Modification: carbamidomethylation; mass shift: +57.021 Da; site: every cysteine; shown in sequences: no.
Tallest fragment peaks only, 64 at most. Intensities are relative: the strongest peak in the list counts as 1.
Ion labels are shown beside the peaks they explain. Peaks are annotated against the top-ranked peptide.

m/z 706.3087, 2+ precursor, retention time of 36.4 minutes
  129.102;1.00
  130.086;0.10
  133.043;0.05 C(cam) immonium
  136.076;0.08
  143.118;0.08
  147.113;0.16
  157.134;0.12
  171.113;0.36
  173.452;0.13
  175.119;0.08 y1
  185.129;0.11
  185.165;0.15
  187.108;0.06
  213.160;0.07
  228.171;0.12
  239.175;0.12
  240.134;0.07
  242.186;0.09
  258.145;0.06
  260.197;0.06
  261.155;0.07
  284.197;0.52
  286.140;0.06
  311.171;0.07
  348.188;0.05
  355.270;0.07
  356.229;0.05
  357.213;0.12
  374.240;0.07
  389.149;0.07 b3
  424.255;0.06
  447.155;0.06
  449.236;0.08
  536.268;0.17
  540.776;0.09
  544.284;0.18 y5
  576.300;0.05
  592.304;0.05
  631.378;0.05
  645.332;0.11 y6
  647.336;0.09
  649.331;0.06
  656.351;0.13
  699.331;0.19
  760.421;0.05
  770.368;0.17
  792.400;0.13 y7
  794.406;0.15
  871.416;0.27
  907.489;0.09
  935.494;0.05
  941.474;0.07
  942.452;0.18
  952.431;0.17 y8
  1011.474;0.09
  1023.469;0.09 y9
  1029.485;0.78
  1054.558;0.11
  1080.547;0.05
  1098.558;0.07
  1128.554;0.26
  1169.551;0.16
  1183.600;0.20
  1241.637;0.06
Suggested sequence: IDCACFTPNTGR
Conf.: 90%
Lower-ranked matches: none
Elemental formula: C57H90N18O20S2 | Calculated monoisotopic mass: 1410.6020 Da | Error: +0.6 ppm | Bonds covered: 6 of 11 | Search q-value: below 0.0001 | Taxon: Sulfurospirillum multivorans
Probable second peptide in the scan: VKEFFEKELNK (2+), giving y1 147.11, b2 228.17, y2 261.16, b3 357.21, y3 374.24, y5 631.38, y6 760.42, y7 907.49, y8 1054.56, y9 1183.60

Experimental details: Species in the dataset: Sulfurospirillum multivorans and Sulfurospirillum cavolei NBRC 109482. The sample: material: cells; extract: crude extract, short SDS gel cleanup. Digest: trypsin. Spectra were recorded on Orbitrap Fusion using HCD fragmentation.